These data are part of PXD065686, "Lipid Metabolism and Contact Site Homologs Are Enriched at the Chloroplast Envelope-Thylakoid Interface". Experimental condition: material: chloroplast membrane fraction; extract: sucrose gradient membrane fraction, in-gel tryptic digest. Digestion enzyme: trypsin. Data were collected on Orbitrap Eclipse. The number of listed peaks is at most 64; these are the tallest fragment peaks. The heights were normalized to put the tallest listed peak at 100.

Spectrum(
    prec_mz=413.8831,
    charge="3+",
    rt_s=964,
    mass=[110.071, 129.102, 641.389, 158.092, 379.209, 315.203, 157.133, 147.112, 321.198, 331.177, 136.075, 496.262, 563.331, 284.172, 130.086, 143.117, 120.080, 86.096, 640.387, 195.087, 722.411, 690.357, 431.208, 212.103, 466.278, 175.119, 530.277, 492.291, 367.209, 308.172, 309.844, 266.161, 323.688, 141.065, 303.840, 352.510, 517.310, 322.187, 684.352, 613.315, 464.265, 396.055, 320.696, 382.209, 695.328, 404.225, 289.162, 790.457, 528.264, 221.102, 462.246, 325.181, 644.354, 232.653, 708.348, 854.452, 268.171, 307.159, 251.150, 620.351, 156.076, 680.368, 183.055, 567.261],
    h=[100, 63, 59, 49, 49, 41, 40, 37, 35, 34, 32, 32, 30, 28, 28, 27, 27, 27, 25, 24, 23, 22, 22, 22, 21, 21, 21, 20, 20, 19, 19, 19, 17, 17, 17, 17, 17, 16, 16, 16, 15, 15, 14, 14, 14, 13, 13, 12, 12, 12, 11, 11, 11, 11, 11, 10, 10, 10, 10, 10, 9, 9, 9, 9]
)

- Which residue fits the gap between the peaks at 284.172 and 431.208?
  They sit 147.036 apart, and that matches methionine (M) with oxidation (residue mass 147.035).

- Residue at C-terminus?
  The residue is lysine (K).

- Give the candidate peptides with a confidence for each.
  * ALHGLAM(+15.99)VM(+15.99)HK (99%)

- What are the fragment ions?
  110.071 immonium H
129.102 y1-H2O
379.209 b4
157.133 a2
147.112 y1
496.262 y9-CH4SO²⁺
563.331 b6
284.172 y2
130.086 y1-NH3
86.096 immonium L/I
431.208 y3
466.278 y4-CH4SO
530.277 y4
492.291 b5
367.209 y3-CH4SO
308.172 internal LHG
266.161 y2-H2O
352.510 y9³⁺
322.187 b3
684.352 y6-CH4SO
613.315 y5-CH4SO
528.264 y9²⁺
854.452 y8-CH4SO